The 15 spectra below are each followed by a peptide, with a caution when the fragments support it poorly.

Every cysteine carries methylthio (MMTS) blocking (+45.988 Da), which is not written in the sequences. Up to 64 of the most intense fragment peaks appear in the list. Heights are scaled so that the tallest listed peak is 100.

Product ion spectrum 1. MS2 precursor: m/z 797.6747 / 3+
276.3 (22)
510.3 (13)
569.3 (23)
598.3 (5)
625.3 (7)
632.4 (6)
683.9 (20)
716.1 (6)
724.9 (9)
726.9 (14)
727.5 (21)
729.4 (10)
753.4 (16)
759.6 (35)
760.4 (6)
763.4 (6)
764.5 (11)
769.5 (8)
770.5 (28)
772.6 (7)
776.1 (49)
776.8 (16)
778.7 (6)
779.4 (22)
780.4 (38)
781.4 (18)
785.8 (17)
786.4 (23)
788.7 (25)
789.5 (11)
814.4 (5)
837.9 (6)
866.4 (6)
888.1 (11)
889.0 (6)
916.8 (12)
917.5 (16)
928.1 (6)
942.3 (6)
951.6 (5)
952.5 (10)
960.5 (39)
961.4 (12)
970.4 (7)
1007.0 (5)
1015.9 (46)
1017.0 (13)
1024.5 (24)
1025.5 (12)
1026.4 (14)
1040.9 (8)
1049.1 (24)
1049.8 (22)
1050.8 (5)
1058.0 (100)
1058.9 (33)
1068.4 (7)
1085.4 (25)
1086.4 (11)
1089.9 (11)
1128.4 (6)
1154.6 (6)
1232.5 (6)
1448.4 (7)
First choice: NPMQSGTHNTGHWQM(ox)EFDTR isolated at M+1 (high)
Fragment assignments: [(276.3, "y2"), (814.4, "y6"), (942.3, "y7"), (1128.4, "y8"), (769.5, "y12++"), (837.9, "y13++"), (916.8, "y15++"), (960.5, "y16++"), (1024.5, "y17++"), (1089.9, "y18++"), (759.6, "y19+++"), (1068.4, "b10"), (1448.4, "b13"), (724.9, "b13++"), (788.7, "b14++"), (1058.0, "b18++"), (951.6, "y16-H2O++"), (598.3, "b6-NH3"), (1049.1, "b18-H2O++"), (1015.9, "y17-H2O++ or y17-NH3++")]

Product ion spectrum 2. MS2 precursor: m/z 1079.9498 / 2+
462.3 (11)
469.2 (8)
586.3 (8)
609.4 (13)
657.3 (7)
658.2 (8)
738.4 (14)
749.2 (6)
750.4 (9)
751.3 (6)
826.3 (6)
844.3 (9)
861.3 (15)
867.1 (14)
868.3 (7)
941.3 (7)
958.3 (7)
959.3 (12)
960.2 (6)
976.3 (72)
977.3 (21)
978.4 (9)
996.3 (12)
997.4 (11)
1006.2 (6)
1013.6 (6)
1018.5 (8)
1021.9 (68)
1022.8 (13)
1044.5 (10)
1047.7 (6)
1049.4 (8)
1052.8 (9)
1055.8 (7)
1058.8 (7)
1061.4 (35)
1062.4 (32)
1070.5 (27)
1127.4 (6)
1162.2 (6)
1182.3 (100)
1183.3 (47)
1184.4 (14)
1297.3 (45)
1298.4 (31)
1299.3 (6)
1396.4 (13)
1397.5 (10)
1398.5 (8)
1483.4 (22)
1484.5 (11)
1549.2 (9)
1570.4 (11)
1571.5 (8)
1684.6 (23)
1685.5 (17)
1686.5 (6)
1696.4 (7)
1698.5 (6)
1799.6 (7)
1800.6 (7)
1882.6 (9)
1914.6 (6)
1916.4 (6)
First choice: DKDDNSSVDGEEEEFSVEK isolated at M+1 (high)
Fragment assignments: [(462.3, "y4"), (609.4, "y5"), (738.4, "y6"), (867.1, "y7"), (996.3, "y8"), (1182.3, "y10"), (1297.3, "y11"), (1396.4, "y12"), (1483.4, "y13"), (1570.4, "y14"), (1684.6, "y15"), (1799.6, "y16"), (1914.6, "y17"), (1021.9, "y18++"), (861.3, "b8"), (976.3, "b9"), (1162.2, "b11"), (1549.2, "b14"), (1696.4, "b15"), (1882.6, "b17"), (1006.2, "b18++"), (657.3, "b6-H2O"), (658.2, "b6-NH3"), (844.3, "b8-NH3"), (958.3, "b9-H2O"), (959.3, "b9-NH3"), (1070.5, "precursor-H2O++"), (960.2, "b9-NH3 isotope"), (977.3, "b9 isotope"), (1183.3, "y10 isotope"), (1298.4, "y11 isotope"), (1397.5, "y12 isotope"), (1484.5, "y13 isotope"), (1571.5, "y14 isotope"), (1685.5, "y15 isotope"), (1800.6, "y16 isotope")]

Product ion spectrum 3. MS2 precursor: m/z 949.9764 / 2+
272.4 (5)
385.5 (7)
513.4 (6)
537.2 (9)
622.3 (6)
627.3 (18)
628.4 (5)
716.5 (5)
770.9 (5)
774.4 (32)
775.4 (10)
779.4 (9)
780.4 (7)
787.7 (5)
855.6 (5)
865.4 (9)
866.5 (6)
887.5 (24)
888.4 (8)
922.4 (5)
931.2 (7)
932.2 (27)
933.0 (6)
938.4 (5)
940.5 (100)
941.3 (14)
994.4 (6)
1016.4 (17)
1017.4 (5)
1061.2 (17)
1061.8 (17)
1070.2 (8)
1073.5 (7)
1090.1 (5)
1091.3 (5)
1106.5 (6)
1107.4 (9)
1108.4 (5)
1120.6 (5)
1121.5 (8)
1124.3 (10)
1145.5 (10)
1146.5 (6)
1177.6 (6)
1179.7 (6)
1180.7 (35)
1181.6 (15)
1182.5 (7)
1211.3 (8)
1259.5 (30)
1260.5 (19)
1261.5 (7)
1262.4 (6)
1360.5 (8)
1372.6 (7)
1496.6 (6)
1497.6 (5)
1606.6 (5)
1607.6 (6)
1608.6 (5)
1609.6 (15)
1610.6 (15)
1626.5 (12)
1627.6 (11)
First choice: QYSFINEEIFNQIPR isolated at M+1 (high)
Fragment assignments: [(513.4, "y4"), (627.3, "y5"), (774.4, "y6"), (887.5, "y7"), (1016.4, "y8"), (1145.5, "y9"), (1259.5, "y10"), (1372.6, "y11"), (1606.6, "y13"), (1124.3, "b9"), (1626.5, "b13"), (622.3, "b5-NH3"), (865.4, "b7-NH3"), (994.4, "b8-NH3"), (1106.5, "b9-H2O"), (1107.4, "b9-NH3"), (1496.6, "b12-NH3"), (1609.6, "b13-NH3"), (940.5, "precursor-H2O++"), (628.4, "y5 isotope"), (775.4, "y6 isotope"), (866.5, "b7-NH3 isotope"), (888.4, "y7 isotope"), (1017.4, "y8 isotope"), (1108.4, "b9-NH3 isotope"), (1146.5, "y9 isotope"), (1260.5, "y10 isotope"), (1497.6, "b12-NH3 isotope"), (1607.6, "y13 isotope"), (1610.6, "b13-NH3 isotope"), (1627.6, "b13 isotope")]

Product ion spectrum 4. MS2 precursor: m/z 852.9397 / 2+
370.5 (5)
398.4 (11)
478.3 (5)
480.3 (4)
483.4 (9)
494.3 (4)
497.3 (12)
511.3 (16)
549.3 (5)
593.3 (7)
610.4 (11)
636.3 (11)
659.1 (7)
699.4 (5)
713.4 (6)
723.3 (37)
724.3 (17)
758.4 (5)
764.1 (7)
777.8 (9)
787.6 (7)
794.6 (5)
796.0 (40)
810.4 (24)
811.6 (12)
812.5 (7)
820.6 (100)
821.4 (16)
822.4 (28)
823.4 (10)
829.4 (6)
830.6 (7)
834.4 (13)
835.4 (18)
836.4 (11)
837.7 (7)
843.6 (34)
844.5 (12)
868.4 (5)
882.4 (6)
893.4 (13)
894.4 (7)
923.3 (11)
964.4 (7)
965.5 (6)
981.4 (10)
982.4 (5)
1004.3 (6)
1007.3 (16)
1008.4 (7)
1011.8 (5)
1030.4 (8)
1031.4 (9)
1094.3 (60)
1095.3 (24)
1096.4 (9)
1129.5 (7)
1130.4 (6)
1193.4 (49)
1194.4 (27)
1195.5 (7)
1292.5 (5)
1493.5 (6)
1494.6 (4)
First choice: IPSNVVSNAVSSAM(ox)SPK isolated at M+1 (high)
Fragment assignments: [(478.3, "y4"), (549.3, "y5"), (636.3, "y6"), (723.3, "y7"), (822.4, "y8"), (893.4, "y9"), (1007.3, "y10"), (1094.3, "y11"), (1193.4, "y12"), (1292.5, "y13"), (1493.5, "y15"), (796.0, "y16++"), (511.3, "b5"), (610.4, "b6"), (882.4, "b9"), (981.4, "b10"), (494.3, "b5-NH3"), (593.3, "b6-NH3"), (794.6, "b8-NH3"), (964.4, "b10-NH3"), (483.4, "a5"), (843.6, "precursor-H2O++"), (724.3, "y7 isotope"), (823.4, "y8 isotope"), (894.4, "y9 isotope"), (982.4, "b10 isotope"), (1008.4, "y10 isotope"), (1095.3, "y11 isotope"), (1194.4, "y12 isotope"), (1494.6, "y15 isotope")]

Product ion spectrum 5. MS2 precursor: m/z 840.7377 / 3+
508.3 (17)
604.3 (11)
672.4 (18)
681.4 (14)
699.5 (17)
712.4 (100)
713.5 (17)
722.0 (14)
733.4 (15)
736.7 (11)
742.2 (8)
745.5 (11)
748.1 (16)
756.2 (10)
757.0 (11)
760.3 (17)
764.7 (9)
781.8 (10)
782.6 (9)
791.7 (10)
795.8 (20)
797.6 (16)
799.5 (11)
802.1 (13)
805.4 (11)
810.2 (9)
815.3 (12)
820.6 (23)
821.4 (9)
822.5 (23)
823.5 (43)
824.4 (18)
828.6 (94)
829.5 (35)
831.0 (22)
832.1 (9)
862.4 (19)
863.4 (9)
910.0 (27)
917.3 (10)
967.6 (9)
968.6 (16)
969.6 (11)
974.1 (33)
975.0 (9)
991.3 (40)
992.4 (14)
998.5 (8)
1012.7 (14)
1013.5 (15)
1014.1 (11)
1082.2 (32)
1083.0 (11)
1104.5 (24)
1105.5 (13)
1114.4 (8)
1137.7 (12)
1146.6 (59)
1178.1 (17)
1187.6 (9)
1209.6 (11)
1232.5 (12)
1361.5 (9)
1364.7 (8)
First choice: QVESEKESLQEQLEEEEEAKK isolated at M+1 (fairly high)
Fragment assignments: [(604.3, "y5"), (733.4, "y6"), (862.4, "y7"), (991.3, "y8"), (1104.5, "y9"), (1232.5, "y10"), (1361.5, "y11"), (681.4, "y11++"), (745.5, "y12++"), (802.1, "y13++"), (910.0, "y15++"), (974.1, "y16++"), (1082.2, "y18++"), (1146.6, "y19++"), (917.3, "b8"), (1013.5, "b9-NH3"), (863.4, "y7 isotope"), (992.4, "y8 isotope"), (1105.5, "y9 isotope")]

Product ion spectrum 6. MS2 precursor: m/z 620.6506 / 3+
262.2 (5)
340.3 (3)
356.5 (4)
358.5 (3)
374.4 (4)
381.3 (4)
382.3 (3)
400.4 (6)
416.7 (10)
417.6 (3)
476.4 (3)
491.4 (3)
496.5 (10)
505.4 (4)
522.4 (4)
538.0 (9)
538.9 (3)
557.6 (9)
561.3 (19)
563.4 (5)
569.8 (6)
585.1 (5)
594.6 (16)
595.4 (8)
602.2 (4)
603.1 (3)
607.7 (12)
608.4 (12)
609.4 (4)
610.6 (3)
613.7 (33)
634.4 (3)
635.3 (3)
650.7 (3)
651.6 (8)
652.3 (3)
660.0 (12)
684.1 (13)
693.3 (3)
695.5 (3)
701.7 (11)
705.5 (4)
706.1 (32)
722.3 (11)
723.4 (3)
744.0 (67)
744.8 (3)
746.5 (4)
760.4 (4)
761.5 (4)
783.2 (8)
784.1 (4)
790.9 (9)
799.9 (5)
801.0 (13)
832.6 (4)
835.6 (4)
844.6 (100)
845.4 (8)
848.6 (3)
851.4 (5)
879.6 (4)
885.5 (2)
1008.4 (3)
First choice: TASNPAPEKIEVFVDDK (high)
Fragment assignments: [(262.2, "y2"), (476.4, "y4"), (722.3, "y6"), (851.4, "y7"), (660.0, "y11++"), (695.5, "y12++"), (744.0, "y13++"), (801.0, "y14++"), (844.6, "y15++"), (505.4, "b10++"), (569.8, "b11++"), (799.9, "b15++"), (538.0, "y9-H2O++"), (684.1, "b13-H2O++"), (790.9, "b15-H2O++"), (496.5, "b10-H2O++ or y13+++"), (561.3, "b11-NH3++ or b11-H2O++"), (723.4, "y6 isotope")]

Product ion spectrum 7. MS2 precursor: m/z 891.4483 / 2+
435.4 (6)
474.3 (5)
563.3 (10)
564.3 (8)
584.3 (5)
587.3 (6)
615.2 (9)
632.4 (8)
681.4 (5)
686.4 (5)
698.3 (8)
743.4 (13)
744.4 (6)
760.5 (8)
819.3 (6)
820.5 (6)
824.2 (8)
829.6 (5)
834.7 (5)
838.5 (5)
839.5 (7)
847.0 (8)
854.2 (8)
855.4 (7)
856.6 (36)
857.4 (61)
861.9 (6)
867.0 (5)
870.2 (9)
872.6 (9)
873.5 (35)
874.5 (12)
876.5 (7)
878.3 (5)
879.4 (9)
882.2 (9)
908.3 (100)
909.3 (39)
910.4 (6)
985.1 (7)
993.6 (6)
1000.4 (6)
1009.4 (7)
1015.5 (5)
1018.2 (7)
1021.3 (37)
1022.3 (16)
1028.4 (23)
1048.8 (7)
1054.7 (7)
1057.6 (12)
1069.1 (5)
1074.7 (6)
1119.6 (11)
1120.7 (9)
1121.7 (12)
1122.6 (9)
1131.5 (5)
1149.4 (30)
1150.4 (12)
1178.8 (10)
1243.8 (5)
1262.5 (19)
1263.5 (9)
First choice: LGANYLQLPINCPYR isolated at M+1 (high)
Fragment assignments: [(908.3, "y7"), (1021.3, "y8"), (1149.4, "y9"), (1262.5, "y10"), (873.5, "b8"), (615.2, "b6-NH3"), (874.5, "b8 isotope"), (909.3, "y7 isotope"), (1022.3, "y8 isotope"), (1150.4, "y9 isotope"), (1263.5, "y10 isotope")]

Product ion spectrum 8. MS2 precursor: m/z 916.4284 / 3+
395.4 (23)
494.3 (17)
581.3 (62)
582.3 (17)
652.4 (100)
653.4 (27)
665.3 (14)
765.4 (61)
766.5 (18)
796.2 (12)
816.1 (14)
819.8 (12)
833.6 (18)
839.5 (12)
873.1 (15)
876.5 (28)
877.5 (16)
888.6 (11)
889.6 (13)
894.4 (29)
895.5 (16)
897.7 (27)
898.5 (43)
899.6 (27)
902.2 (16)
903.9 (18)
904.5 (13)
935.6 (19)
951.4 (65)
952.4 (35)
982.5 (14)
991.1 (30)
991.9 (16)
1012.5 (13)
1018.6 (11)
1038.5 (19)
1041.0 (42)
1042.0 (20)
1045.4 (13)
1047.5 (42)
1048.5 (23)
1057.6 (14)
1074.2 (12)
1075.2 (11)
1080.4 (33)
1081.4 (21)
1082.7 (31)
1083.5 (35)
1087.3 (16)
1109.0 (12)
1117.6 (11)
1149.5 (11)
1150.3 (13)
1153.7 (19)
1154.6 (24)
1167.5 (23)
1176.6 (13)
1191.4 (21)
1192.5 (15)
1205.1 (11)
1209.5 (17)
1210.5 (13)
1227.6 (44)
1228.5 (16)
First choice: YKFPEPNPFASEEEEGEIASVGYR isolated at M+2 (medium); alternatively YKFPEPN(deam)PFASEEEEGEIASVGYR isolated at M+1 (very low)
Fragment assignments, assuming the first: [(494.3, "y4"), (581.3, "y5"), (652.4, "y6"), (765.4, "y7"), (894.4, "y8"), (951.4, "y9"), (1080.4, "y10"), (1209.5, "y11"), (935.6, "y17++"), (1041.0, "y19++"), (1227.6, "y22++"), (665.3, "b5"), (833.6, "b14++"), (991.1, "b17++"), (1047.5, "b18++"), (1082.7, "b19++"), (876.5, "b7 or y8-H2O"), (582.3, "y5 isotope"), (653.4, "y6 isotope"), (766.5, "y7 isotope"), (895.5, "y8 isotope"), (952.4, "y9 isotope"), (1081.4, "y10 isotope"), (1210.5, "y11 isotope")]

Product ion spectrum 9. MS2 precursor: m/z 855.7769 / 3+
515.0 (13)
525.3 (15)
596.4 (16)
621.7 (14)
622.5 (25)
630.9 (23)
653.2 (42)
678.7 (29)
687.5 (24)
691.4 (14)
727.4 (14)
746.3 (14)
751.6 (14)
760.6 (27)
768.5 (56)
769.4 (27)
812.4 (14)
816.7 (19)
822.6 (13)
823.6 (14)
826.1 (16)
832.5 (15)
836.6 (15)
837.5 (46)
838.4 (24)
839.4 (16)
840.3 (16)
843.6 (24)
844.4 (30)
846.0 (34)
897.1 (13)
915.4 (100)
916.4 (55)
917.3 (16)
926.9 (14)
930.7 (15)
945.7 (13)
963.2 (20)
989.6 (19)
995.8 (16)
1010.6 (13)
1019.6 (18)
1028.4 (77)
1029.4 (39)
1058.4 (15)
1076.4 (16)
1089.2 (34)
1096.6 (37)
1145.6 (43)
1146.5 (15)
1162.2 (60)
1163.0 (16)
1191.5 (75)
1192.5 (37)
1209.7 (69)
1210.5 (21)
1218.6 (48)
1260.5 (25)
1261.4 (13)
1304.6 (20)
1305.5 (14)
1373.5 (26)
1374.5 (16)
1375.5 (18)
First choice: KLMSNTADQSLALYIFDQHLQK isolated at M+1 (high)
Fragment assignments: [(653.2, "y5"), (915.4, "y7"), (1028.4, "y8"), (1191.5, "y9"), (1304.6, "y10"), (1375.5, "y11"), (945.7, "y16++"), (995.8, "y17++"), (1096.6, "y19++"), (1162.2, "y20++"), (1218.6, "y21++"), (746.3, "b7"), (1076.4, "b10"), (1260.5, "b12"), (630.9, "b12++"), (1373.5, "b13"), (1089.2, "b19++"), (1145.6, "b20++"), (1209.7, "b21++"), (1058.4, "b10-H2O"), (621.7, "b12-H2O++"), (916.4, "y7 isotope"), (1029.4, "y8 isotope"), (1192.5, "y9 isotope"), (1261.4, "b12 isotope"), (1305.5, "y10 isotope"), (1374.5, "b13 isotope")]

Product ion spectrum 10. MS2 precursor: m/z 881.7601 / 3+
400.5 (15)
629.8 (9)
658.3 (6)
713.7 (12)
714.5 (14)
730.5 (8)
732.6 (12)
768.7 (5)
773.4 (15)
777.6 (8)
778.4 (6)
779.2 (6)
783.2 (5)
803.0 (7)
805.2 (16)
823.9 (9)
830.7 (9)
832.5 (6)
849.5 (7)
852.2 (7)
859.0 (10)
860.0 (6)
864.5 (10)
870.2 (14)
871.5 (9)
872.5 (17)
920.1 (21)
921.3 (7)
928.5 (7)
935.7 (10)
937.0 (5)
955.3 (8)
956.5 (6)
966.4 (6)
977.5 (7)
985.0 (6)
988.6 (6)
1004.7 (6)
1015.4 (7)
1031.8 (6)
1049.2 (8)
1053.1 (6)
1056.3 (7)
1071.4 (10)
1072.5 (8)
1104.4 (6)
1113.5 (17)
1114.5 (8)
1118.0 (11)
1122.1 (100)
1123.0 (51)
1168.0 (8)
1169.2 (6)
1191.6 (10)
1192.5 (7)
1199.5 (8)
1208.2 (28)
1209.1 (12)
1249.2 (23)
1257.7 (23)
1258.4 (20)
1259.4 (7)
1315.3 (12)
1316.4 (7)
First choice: KVGDPFEQGIQQGPQIDHEMFNK isolated at M+1 (high)
Fragment assignments: [(805.2, "y6"), (920.1, "y7"), (629.8, "y10++"), (1315.3, "y11"), (658.3, "y11++"), (871.5, "y15++"), (935.7, "y16++"), (1122.1, "y19++"), (1208.2, "y21++"), (1257.7, "y22++"), (773.4, "b7"), (1071.4, "b10"), (1199.5, "b11"), (1118.0, "b20++"), (1191.6, "b21++"), (1015.4, "y8-H2O"), (921.3, "y7 isotope"), (1072.5, "b10 isotope"), (1316.4, "y11 isotope")]

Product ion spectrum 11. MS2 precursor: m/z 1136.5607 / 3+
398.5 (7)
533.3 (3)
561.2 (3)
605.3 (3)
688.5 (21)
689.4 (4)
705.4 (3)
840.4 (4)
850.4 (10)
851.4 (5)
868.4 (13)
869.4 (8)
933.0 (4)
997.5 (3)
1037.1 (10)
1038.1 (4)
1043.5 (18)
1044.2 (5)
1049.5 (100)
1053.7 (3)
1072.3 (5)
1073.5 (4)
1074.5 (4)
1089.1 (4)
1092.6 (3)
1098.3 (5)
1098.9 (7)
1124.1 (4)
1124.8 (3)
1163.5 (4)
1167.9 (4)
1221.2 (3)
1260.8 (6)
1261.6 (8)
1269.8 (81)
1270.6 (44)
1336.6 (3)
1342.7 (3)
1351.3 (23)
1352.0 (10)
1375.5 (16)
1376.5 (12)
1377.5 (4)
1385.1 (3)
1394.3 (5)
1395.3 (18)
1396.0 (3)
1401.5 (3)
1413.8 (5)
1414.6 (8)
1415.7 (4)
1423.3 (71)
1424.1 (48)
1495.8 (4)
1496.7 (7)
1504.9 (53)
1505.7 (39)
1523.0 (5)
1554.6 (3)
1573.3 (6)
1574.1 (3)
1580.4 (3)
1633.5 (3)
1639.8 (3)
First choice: IFHYGSYPYTAIQNIFDFRPLQENENTK isolated at M+2 (high)
Fragment assignments: [(605.3, "y5"), (1072.3, "y9"), (1375.5, "y11"), (688.5, "y11++"), (933.0, "y15++"), (1089.1, "y18++"), (1221.2, "y20++"), (1269.8, "y21++"), (1351.3, "y22++"), (1423.3, "y24++"), (1504.9, "y25++"), (1573.3, "y26++"), (1049.5, "y26+++"), (561.2, "b4"), (705.4, "b6"), (868.4, "b7"), (1413.8, "b12"), (1336.6, "b22++"), (1401.5, "b23++"), (1523.0, "b25++"), (850.4, "b7-H2O"), (533.3, "a4"), (1414.6, "y24-NH3++ or y24-H2O++"), (851.4, "b7-H2O isotope"), (869.4, "b7 isotope"), (1073.5, "y9 isotope"), (1376.5, "y11 isotope")]

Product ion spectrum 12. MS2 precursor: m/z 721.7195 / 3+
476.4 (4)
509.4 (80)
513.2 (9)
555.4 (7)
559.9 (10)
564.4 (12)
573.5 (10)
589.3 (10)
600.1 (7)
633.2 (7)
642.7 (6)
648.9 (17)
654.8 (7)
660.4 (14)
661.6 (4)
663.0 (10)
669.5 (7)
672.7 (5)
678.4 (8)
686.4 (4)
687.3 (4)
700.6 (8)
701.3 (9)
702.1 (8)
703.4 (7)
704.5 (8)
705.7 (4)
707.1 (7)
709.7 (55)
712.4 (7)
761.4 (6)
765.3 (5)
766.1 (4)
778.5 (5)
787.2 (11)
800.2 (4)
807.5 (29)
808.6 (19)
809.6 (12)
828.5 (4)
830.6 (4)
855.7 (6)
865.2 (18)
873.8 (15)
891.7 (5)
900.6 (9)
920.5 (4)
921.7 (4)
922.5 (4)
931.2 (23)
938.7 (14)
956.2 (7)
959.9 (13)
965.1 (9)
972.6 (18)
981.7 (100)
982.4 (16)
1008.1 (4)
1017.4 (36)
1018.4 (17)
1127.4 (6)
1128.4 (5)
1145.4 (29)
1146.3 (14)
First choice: SLTDESKPWTPIFALLESK isolated at M+1 (high)
Fragment assignments: [(589.3, "y5"), (660.4, "y6"), (807.5, "y7"), (920.5, "y8"), (1017.4, "y9"), (509.4, "y9++"), (559.9, "y10++"), (701.3, "y12++"), (873.8, "y15++"), (931.2, "y16++"), (981.7, "y17++"), (633.2, "b6"), (761.4, "b7"), (1145.4, "b10"), (573.5, "b10++"), (678.4, "b12++"), (787.2, "b14++"), (900.6, "b16++"), (965.1, "b17++"), (972.6, "y17-H2O++"), (564.4, "b10-H2O++"), (661.6, "y6 isotope"), (808.6, "y7 isotope"), (1018.4, "y9 isotope"), (1146.3, "b10 isotope")]

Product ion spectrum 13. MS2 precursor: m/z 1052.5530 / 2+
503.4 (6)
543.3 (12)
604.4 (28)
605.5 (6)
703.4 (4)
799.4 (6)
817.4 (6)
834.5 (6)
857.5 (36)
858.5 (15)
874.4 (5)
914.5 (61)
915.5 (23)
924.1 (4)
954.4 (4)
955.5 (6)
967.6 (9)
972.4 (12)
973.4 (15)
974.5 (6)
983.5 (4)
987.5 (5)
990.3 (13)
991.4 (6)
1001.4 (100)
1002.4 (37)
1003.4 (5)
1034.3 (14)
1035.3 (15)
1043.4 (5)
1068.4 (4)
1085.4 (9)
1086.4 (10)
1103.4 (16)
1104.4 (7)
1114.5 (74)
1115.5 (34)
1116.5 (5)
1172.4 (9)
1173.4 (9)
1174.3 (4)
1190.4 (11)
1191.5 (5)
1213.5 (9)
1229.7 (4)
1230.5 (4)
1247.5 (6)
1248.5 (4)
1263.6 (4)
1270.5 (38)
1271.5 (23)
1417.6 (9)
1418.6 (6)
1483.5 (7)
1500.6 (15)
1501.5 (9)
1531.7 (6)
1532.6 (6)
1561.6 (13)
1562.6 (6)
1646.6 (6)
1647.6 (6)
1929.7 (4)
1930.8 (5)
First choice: AVSSIN(deam)NFGVISGPGVTTQVR (medium); alternatively AVSSINN(deam)FGVISGPGVTTQVR (very low)
Fragment assignments, assuming the first: [(604.4, "y5"), (703.4, "y6"), (857.5, "y8"), (914.5, "y9"), (1001.4, "y10"), (1114.5, "y11"), (1213.5, "y12"), (1270.5, "y13"), (1417.6, "y14"), (1531.7, "y15"), (1646.6, "y16"), (967.6, "y19++"), (990.3, "b10"), (1103.4, "b11"), (1190.4, "b12"), (1247.5, "b13"), (1500.6, "b16"), (1929.7, "b20"), (983.5, "y10-H2O"), (874.4, "b9-NH3"), (972.4, "b10-H2O"), (973.4, "b10-NH3"), (1085.4, "b11-H2O"), (1086.4, "b11-NH3"), (1172.4, "b12-H2O"), (1230.5, "b13-NH3"), (1483.5, "b16-NH3"), (1043.4, "precursor-H2O++"), (605.5, "y5 isotope"), (858.5, "y8 isotope"), (915.5, "y9 isotope"), (974.5, "b10-NH3 isotope"), (991.4, "b10 isotope"), (1002.4, "y10 isotope"), (1104.4, "b11 isotope"), (1115.5, "y11 isotope"), (1191.5, "b12 isotope"), (1248.5, "b13 isotope"), (1271.5, "y13 isotope"), (1418.6, "y14 isotope"), (1501.5, "b16 isotope"), (1532.6, "y15 isotope"), (1647.6, "y16 isotope"), (1930.8, "b20 isotope")]

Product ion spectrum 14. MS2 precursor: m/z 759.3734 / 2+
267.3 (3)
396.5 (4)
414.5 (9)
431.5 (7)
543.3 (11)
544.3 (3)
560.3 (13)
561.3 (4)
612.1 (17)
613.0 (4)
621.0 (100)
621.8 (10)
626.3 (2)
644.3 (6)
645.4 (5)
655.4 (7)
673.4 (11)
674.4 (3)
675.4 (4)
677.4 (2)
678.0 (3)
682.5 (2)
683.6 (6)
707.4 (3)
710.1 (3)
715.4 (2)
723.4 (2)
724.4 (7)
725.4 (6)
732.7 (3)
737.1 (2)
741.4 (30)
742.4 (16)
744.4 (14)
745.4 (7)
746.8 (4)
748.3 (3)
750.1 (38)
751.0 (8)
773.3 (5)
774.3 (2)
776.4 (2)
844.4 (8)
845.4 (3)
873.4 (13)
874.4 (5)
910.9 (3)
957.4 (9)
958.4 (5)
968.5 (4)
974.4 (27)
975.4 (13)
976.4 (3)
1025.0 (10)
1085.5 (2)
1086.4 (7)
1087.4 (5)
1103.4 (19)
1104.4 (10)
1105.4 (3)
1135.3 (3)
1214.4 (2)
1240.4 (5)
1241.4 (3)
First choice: YIHETEALEQQR isolated at M+1 (high)
Fragment assignments: [(560.3, "y4"), (673.4, "y5"), (744.4, "y6"), (873.4, "y7"), (974.4, "y8"), (1103.4, "y9"), (621.0, "y10++"), (677.4, "y11++"), (543.3, "b4"), (644.3, "b5"), (773.3, "b6"), (844.4, "b7"), (957.4, "b8"), (1214.4, "b10"), (655.4, "y5-H2O"), (1085.5, "y9-H2O"), (612.1, "y10-H2O++"), (626.3, "b5-H2O"), (750.1, "precursor-H2O++"), (544.3, "b4 isotope"), (561.3, "y4 isotope"), (674.4, "y5 isotope"), (774.3, "b6 isotope"), (845.4, "b7 isotope"), (874.4, "y7 isotope"), (958.4, "b8 isotope"), (975.4, "y8 isotope"), (1104.4, "y9 isotope")]

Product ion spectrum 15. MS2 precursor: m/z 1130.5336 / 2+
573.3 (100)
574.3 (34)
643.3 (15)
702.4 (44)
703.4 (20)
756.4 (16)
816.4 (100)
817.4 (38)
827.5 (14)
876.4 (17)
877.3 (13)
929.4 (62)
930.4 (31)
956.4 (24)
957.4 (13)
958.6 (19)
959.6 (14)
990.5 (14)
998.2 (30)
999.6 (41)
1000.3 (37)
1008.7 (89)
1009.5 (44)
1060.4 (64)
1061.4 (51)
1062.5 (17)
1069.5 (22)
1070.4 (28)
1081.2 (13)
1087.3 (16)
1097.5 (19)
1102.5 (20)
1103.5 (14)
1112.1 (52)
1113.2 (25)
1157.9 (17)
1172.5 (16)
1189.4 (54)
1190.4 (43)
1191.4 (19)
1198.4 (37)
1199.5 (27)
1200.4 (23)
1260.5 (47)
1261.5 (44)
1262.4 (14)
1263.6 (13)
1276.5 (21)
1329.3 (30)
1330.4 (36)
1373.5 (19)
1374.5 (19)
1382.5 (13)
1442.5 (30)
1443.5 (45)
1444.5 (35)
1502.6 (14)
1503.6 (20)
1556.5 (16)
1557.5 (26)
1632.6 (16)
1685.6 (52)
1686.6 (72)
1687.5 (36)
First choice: LEPTWEELAEMLN(deam)EPVDSR isolated at M+1 (medium); alternatively LEPTWEELAEMLNEPVDSR isolated at M+2 (very low)
Fragment assignments, assuming the first: [(573.3, "y5"), (702.4, "y6"), (1061.4, "y9"), (1261.5, "y11"), (1374.5, "y12"), (1503.6, "y13"), (1632.6, "y14"), (756.4, "b6"), (998.2, "b8"), (1069.5, "b9"), (1198.4, "b10"), (1442.5, "b12"), (1557.5, "b13"), (1686.6, "b14"), (1172.5, "y10-H2O"), (574.3, "y5 isotope"), (703.4, "y6 isotope"), (1062.5, "y9 isotope"), (1199.5, "b10 isotope"), (1262.4, "y11 isotope"), (1687.5, "b14 isotope")]

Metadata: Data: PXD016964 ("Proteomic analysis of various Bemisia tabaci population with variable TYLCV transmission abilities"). The sample was prepared from Bemisia tabaci. Sample details: material: whole adult insects; medium: cotton seedlings. Cleavage enzyme: trypsin. Instrument for these spectra: LTQ Orbitrap Velos. Fragments were measured at unit resolution, so match them within 0.5 m/z.